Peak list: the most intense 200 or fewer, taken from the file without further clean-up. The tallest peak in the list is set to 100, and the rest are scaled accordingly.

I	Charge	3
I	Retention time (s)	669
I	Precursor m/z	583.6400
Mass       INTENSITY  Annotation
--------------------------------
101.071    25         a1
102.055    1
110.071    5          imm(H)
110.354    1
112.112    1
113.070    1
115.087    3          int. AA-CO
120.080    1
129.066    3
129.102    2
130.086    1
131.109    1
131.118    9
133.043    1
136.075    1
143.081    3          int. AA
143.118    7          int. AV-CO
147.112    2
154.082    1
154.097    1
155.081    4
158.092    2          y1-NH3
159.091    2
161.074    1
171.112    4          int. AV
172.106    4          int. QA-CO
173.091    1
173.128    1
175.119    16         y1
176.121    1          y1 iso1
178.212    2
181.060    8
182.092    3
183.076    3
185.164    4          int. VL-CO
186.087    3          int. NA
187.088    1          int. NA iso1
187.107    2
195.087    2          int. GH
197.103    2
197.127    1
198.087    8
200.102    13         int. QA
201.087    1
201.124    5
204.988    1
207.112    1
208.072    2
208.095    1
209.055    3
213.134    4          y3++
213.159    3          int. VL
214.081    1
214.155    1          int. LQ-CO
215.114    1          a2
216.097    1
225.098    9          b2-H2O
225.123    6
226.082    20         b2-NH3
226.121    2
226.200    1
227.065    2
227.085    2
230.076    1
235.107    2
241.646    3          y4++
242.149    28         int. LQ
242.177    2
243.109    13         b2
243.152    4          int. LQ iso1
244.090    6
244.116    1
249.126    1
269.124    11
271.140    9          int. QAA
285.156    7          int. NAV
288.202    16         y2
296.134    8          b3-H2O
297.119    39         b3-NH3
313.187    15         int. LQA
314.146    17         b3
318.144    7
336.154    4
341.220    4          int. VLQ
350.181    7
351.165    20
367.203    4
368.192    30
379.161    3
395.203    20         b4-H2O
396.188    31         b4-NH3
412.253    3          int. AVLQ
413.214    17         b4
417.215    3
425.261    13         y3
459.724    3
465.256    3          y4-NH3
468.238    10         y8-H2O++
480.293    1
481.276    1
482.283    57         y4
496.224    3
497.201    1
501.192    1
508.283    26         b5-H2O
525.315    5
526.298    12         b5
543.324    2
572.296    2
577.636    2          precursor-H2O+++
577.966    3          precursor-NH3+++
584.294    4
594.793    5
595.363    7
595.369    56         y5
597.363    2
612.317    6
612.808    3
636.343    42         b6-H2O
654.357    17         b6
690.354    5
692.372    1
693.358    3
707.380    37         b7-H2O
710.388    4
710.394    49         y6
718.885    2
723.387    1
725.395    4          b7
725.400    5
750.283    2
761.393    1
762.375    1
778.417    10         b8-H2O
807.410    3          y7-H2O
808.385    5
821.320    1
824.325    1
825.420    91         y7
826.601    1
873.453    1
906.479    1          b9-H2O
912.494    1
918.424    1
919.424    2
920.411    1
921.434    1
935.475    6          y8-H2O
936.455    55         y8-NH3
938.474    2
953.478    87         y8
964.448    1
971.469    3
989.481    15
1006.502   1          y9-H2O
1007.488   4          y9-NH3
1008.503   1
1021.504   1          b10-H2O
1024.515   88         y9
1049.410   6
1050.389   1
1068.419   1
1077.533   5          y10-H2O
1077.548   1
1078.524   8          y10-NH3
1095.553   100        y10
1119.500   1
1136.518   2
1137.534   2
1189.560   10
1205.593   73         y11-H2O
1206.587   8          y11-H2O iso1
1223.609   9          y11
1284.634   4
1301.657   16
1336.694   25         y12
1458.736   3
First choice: QNAVLQAAQDDLGHLR
Reliability: 99%
Modified residues: none | Molecular formula: C73H121N25O25 | Error: +0.9 ppm | Intensity explained: 79% | Bonds covered: 14 of 15 | Residues the ladder does not order: Q1-N2

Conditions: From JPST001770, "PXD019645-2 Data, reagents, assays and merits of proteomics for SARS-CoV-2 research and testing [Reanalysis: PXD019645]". Proteolysis: trypsin. Measured on Orbitrap Fusion Lumos.